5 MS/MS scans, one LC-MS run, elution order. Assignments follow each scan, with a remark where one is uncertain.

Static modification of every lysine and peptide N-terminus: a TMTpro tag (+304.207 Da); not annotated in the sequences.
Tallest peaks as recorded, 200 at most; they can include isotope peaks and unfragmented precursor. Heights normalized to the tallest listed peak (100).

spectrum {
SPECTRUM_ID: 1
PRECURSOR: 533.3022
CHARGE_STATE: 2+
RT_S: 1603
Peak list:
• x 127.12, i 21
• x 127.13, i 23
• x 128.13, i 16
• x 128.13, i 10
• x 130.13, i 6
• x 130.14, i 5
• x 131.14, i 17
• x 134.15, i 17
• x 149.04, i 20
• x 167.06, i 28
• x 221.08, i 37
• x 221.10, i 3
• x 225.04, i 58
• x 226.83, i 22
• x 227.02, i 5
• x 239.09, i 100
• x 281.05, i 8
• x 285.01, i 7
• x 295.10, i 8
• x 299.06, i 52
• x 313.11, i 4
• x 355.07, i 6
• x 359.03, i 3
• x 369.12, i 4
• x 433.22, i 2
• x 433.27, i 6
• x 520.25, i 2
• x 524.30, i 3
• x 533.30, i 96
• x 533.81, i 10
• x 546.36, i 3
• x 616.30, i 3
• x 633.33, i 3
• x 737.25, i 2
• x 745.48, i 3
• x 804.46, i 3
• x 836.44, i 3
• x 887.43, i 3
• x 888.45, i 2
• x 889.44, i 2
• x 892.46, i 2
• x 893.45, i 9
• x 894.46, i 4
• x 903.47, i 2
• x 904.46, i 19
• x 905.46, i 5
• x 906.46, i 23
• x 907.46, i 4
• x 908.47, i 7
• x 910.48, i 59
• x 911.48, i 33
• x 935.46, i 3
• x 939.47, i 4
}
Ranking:
* QLSGNSR (prob. 75%)
* none of these (prob. 25%)
What each peak is: [(433.22, "y4"), (520.25, "y5"), (633.33, "y6"), (433.27, "b1"), (546.36, "b2"), (804.46, "b5"), (616.30, "y6-NH3"), (524.30, "p-H2O 2+"), (533.30, "p 2+"), (127.12, "tag reporter"), (127.13, "tag reporter"), (128.13, "tag reporter"), (128.13, "tag reporter"), (130.13, "tag reporter"), (130.14, "tag reporter"), (131.14, "tag reporter"), (134.15, "tag reporter"), (533.81, "p 2+ isotope")]

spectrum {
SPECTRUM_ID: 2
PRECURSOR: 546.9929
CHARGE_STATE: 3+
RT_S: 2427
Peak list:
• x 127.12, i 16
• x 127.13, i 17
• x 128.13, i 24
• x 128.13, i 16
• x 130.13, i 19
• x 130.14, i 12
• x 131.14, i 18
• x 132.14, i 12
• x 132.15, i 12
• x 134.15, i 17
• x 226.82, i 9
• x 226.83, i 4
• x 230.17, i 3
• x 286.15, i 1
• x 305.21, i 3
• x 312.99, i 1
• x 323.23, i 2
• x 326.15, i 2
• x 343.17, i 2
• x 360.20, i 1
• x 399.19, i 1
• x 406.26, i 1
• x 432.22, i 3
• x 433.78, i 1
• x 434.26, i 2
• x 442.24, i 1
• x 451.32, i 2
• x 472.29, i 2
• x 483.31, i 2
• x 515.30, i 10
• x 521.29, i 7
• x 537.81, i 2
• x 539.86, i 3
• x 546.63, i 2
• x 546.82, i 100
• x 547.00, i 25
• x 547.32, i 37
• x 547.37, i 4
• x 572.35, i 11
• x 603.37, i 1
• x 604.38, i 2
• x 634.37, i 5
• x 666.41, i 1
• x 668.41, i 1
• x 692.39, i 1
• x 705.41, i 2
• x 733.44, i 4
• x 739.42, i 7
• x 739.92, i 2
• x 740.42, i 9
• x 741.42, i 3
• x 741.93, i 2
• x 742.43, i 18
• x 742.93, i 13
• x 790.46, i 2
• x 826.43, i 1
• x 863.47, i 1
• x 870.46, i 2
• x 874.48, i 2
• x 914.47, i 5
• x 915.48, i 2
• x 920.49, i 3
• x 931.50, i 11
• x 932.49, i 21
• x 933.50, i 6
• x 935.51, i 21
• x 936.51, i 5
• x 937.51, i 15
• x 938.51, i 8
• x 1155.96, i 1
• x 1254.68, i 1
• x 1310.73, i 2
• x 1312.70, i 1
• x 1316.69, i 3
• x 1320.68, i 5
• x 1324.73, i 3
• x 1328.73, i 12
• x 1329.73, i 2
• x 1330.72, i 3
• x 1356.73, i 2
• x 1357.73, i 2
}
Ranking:
* EKVIEQER (prob. 75%)
* none of these (prob. 25%)
What each peak is: [(432.22, "y3"), (603.37, "y7 2+"), (434.26, "b1"), (433.78, "b2 2+"), (483.31, "b3 2+"), (539.86, "b4 2+"), (604.38, "b5 2+"), (668.41, "b6 2+"), (286.15, "y2-H2O"), (406.26, "a1"), (547.00, "p 3+"), (305.21, "intact tag"), (127.12, "tag reporter"), (127.13, "tag reporter"), (128.13, "tag reporter"), (128.13, "tag reporter"), (130.13, "tag reporter"), (130.14, "tag reporter"), (131.14, "tag reporter"), (132.14, "tag reporter"), (132.15, "tag reporter"), (134.15, "tag reporter")]

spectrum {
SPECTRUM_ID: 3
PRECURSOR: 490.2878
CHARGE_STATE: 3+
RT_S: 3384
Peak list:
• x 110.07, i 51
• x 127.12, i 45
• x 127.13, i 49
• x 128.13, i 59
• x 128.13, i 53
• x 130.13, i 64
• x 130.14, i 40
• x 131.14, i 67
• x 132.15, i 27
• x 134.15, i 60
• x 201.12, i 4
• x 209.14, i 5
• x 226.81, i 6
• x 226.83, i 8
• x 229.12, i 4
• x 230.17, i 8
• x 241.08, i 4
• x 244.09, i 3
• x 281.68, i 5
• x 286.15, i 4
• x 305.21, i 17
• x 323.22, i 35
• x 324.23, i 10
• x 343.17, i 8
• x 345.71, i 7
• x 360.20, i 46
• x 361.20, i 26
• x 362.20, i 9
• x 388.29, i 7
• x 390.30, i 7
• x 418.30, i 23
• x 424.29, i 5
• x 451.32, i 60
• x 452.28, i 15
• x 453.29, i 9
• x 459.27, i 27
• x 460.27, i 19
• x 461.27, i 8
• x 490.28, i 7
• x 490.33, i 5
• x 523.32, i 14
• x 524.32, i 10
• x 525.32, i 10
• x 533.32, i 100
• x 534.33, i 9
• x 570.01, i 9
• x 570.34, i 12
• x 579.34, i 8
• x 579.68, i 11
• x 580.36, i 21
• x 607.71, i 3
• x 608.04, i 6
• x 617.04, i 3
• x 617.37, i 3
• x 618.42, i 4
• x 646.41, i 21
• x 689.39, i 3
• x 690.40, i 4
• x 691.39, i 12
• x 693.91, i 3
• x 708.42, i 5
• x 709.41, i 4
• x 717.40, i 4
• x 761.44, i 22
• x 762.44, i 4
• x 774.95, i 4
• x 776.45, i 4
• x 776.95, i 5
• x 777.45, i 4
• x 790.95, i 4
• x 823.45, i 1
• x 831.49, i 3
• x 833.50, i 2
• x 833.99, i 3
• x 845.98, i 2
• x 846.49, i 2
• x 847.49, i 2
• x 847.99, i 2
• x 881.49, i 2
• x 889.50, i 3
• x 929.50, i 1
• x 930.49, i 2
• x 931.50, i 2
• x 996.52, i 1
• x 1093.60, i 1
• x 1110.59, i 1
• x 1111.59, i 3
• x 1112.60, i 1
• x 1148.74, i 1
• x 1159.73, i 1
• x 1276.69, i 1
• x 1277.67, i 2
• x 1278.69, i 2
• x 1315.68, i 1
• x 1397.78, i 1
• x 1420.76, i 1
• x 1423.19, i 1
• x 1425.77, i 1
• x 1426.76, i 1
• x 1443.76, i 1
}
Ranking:
* IDIDQEK (prob. 90%)
Chemical formula: C52[13C]14H111N11[15N]4O21
What each peak is: [(451.32, "y1"), (580.36, "y2"), (708.42, "y3"), (823.45, "y4"), (418.30, "b1"), (533.32, "b2"), (646.41, "b3"), (761.44, "b4"), (889.50, "b5"), (281.68, "y2-H2O 2+"), (691.39, "y3-NH3"), (345.71, "y3-H2O 2+"), (390.30, "a1"), (618.42, "a3"), (201.12, "int DI-CO"), (229.12, "int DI"), (244.09, "int DQ"), (305.21, "intact tag"), (127.12, "tag reporter"), (127.13, "tag reporter"), (128.13, "tag reporter"), (128.13, "tag reporter"), (130.13, "tag reporter"), (130.14, "tag reporter"), (131.14, "tag reporter"), (132.15, "tag reporter"), (134.15, "tag reporter"), (534.33, "b2 isotope"), (762.44, "b4 isotope")]

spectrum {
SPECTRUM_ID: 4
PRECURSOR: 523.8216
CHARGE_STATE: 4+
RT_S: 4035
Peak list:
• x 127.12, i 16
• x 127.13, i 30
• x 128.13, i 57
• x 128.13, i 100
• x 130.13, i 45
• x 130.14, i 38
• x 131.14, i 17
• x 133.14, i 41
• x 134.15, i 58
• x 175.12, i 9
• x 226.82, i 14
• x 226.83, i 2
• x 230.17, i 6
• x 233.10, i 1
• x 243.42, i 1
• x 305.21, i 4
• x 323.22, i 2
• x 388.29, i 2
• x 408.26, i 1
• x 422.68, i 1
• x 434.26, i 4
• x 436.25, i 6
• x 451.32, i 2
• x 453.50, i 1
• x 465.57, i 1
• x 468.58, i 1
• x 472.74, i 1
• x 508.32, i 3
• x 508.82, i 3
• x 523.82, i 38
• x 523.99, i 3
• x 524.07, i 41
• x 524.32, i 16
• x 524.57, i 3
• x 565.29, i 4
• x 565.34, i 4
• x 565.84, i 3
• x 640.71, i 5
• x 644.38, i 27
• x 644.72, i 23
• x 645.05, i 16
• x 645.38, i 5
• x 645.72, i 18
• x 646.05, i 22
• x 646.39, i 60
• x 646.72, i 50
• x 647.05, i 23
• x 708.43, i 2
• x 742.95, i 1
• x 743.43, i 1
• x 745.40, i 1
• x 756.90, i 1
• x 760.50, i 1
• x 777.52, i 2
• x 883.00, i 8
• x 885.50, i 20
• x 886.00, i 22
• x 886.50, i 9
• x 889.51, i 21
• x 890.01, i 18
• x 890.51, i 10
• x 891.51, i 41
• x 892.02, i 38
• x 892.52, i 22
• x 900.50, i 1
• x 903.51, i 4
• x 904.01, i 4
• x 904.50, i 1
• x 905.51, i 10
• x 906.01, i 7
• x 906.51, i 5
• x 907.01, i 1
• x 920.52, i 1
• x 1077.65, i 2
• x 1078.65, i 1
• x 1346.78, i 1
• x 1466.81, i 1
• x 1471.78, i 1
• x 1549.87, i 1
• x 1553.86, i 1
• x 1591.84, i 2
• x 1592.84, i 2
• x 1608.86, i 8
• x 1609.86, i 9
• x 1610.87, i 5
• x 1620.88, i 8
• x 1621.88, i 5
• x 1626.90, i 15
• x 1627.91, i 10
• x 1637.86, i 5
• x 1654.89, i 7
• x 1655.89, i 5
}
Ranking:
* MFKNWGLKR (prob. 90%)
Chemical formula: C79[13C]21H161N19[15N]6O20S
What each peak is: [(175.12, "y1"), (777.52, "y4"), (1077.65, "y6"), (436.25, "b1"), (508.32, "b3 2+"), (565.34, "b4 2+"), (743.43, "b7 2+"), (760.50, "y4-NH3"), (408.26, "a1"), (523.82, "p 4+"), (305.21, "intact tag"), (127.12, "tag reporter"), (127.13, "tag reporter"), (128.13, "tag reporter"), (128.13, "tag reporter"), (130.13, "tag reporter"), (130.14, "tag reporter"), (131.14, "tag reporter"), (133.14, "tag reporter"), (134.15, "tag reporter"), (508.82, "b3 2+ isotope"), (524.07, "p 4+ isotope"), (524.32, "p 4+ 2nd isotope"), (524.57, "p 4+ 3rd isotope"), (565.84, "b4 2+ isotope"), (1078.65, "y6 isotope")]

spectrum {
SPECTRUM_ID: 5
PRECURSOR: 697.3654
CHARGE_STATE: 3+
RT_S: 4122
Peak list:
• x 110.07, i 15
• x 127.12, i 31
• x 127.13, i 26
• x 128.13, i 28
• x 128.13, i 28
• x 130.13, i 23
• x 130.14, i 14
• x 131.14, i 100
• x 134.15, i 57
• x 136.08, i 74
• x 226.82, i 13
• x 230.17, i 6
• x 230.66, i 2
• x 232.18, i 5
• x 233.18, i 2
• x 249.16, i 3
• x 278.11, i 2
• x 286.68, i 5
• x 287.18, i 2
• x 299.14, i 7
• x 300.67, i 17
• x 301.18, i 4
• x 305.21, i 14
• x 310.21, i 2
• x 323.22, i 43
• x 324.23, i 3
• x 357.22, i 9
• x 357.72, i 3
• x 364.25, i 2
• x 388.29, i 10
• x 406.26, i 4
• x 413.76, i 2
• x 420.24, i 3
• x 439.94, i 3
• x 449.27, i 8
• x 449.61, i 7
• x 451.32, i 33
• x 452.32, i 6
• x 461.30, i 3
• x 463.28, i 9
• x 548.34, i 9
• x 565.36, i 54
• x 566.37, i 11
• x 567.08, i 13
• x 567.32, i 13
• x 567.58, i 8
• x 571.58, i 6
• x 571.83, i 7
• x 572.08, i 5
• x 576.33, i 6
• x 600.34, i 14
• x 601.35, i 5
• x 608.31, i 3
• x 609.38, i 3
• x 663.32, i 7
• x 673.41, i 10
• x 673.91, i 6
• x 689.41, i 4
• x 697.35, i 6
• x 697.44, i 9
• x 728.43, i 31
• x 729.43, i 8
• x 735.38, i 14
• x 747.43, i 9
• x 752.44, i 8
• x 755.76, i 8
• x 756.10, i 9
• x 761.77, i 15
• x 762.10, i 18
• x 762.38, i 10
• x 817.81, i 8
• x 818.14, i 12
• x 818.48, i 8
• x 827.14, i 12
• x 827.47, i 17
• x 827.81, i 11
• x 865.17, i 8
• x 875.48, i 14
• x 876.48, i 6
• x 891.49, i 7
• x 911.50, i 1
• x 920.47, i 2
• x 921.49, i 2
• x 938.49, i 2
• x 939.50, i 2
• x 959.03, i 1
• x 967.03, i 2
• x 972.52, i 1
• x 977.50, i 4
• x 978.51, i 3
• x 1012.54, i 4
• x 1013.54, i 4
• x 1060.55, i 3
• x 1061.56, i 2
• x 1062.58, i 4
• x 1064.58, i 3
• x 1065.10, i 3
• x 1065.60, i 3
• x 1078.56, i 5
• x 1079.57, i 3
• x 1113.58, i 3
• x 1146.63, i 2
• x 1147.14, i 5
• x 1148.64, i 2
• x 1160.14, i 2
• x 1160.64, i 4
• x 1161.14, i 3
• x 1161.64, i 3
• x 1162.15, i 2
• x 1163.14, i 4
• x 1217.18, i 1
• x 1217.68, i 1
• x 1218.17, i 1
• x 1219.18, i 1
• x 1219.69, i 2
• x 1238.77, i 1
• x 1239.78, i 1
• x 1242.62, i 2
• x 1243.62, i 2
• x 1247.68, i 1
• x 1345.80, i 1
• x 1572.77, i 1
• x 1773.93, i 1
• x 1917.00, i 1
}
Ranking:
* DVTDIETHLVMSQAAR (prob. 80%)
* none of these (prob. 20%)
What each peak is: [(663.32, "y6"), (875.48, "y8"), (1012.54, "y9"), (1113.58, "y10"), (1242.62, "y11"), (420.24, "b1"), (735.38, "b4"), (977.50, "b6"), (1078.56, "b7"), (608.31, "b8 2+"), (1060.55, "b7-H2O"), (110.07, "H immonium"), (305.21, "intact tag"), (127.12, "tag reporter"), (127.13, "tag reporter"), (128.13, "tag reporter"), (128.13, "tag reporter"), (130.13, "tag reporter"), (130.14, "tag reporter"), (131.14, "tag reporter"), (134.15, "tag reporter"), (876.48, "y8 isotope"), (978.51, "b6 isotope"), (1013.54, "y9 isotope"), (1061.56, "b7-H2O isotope"), (1079.57, "b7 isotope"), (1243.62, "y11 isotope")]

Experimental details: Digestion was done with trypsin. The data come from Orbitrap Fusion Lumos.